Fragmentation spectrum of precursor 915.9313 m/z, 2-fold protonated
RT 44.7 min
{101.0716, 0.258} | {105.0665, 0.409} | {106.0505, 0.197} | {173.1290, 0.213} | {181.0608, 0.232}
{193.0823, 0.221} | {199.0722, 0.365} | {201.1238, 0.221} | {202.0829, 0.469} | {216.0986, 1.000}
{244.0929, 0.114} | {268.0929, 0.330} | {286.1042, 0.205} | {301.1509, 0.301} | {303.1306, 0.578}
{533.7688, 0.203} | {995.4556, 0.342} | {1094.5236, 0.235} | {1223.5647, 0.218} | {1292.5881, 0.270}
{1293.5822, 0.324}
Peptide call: NSVNELSHNVESISQSS, probability 90%
Modifications: none
Formula: C73H119N23O32
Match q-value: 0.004
Termini: one end was not made by the enzyme
Order not shown by the fragments: N1-S2, N4-N9, S12-Q15
Interpreted peaks: 101.0716 Q immonium, 106.0505 y1, 173.1290 LS-28 internal, 193.0823 y2, 201.1238 LS internal, 202.0829 b2, 216.0986 SQ internal, 244.0929 NE internal, 301.1509 b3, 303.1306 y3-18, 995.4556 b9, 1094.5236 b10, 1223.5647 b11, 1292.5881 b12-18, 1293.5822 b12-17

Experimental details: Sample source (organism): Equus caballus. Conditions of this sample: material: synovial fluid; extract: ProteoMiner depleted. The digesting enzyme was trypsin. The mass spectrometer was Q Exactive.